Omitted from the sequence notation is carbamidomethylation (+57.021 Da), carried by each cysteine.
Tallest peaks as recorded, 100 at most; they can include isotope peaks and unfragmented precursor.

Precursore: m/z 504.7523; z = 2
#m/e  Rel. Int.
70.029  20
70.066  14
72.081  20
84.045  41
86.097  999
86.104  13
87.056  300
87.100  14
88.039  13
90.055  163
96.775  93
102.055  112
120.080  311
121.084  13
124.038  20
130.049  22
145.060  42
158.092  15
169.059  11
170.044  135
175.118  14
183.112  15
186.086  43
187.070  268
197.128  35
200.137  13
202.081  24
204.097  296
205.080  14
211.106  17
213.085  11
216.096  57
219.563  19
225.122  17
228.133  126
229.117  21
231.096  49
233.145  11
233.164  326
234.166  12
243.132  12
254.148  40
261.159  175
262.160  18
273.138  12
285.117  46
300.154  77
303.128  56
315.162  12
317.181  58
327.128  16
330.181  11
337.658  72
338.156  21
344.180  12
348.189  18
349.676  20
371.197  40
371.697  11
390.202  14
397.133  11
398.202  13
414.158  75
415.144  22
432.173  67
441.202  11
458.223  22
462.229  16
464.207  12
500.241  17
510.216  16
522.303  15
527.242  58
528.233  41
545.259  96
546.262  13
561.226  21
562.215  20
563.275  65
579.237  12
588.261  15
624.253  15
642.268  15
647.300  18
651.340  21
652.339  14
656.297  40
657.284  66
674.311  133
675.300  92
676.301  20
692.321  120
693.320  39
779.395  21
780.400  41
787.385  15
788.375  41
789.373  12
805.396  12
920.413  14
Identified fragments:
84.045,immonium E-H2O
86.097,immonium L/I
87.056,immonium N
87.100,immonium L/I+i
90.055,y1
102.055,immonium E
120.080,immonium F
121.084,immonium F+i
186.086,y2-H2O
187.070,y2-NH3
200.137,int(LN-CO)
202.081,int(SN)
204.097,y2
213.085,int(TE-H2O)
216.096,int(NT)
225.122,int(EL-H2O)
228.133,int(LN)
231.096,int(TE)
233.164,a2
234.166,a2+i
243.132,int(EL)
261.159,b2
262.160,b2+i
285.117,int(SNT-H2O)
300.154,y3-NH3
303.128,int(SNT)
315.162,int(LSN)
317.181,y3
330.181,b3-H2O
344.180,int(TEL)
348.189,b3
432.173,int(SNTE)
458.223,int(NTEL)
462.229,b4
545.259,b5-H2O
546.262,b5-H2O+i
563.275,b5
674.311,b6-H2O
675.300,b6-NH3
676.301,b6-NH3+i
692.321,b6
693.320,b6+i
787.385,b7-H2O
788.375,b7-NH3
789.373,b7-NH3+i
805.396,b7
Best match: FLSNTELNA (0.99)
Calculated mass: 1007.4924 Da | Precursor mass error: -2.3 ppm | Intensity explained: 76% | Bonds covered: 7 of 8 | Measured neutral mass: 1007.490 Da | Stretches of unproven order: F1-L2

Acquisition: Protease used: trypsin. The peptide ions were fragmented by HCD; the mass spectrometer was Q Exactive.